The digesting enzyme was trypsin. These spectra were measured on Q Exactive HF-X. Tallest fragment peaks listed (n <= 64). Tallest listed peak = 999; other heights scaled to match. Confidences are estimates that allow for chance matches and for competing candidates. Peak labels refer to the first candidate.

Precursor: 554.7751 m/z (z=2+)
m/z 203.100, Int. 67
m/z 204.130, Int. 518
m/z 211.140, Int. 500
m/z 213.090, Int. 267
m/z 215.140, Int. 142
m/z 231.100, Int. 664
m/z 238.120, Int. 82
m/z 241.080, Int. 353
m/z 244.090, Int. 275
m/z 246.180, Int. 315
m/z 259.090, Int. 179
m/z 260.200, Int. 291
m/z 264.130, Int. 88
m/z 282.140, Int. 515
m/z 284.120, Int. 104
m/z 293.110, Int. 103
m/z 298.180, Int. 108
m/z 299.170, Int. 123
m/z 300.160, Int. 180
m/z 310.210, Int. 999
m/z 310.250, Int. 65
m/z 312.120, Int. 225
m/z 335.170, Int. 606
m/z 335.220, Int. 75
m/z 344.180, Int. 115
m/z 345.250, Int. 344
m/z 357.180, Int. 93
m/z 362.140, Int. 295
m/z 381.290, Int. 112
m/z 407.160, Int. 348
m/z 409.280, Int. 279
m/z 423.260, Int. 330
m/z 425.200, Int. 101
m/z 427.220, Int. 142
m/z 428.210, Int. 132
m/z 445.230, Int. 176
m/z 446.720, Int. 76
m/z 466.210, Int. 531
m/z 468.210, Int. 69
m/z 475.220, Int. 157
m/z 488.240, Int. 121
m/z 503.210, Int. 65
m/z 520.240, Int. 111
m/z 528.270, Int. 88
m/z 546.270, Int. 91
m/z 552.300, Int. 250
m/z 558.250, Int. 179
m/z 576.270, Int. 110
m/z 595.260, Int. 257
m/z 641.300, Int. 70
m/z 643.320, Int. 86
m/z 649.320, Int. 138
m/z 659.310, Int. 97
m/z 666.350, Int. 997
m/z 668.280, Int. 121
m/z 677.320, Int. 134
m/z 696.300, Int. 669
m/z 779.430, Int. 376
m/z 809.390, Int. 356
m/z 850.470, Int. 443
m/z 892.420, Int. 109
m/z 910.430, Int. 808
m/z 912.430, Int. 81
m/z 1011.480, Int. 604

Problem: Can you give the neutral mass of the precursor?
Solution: Neutral mass = 2 × (m/z − 1.00728) = 1107.536 Da.

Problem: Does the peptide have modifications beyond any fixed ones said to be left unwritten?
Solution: None.

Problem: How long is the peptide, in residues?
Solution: It has 10 residues.

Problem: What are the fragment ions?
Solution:
y_2 204.130
y_3 335.170
y_4 466.210
y_5 595.260
y_6 696.300
y_7 809.390
y_8 910.430
y_9 1011.480
b_3 300.160
b_6 643.320
y_8-H2O 892.420
y_8-H2O++ 446.720
b_3-H2O 282.140
precursor-NH3++ 546.270
internal LTE 344.180
internal LTEM 475.220

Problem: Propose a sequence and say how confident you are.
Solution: {"PTTLTEMMGK": "99%"}

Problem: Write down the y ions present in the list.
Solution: y2, y3, y4, y5, y6, y7, y8 and y9.

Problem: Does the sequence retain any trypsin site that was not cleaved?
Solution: No missed sites.

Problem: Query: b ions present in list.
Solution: b3 and b6.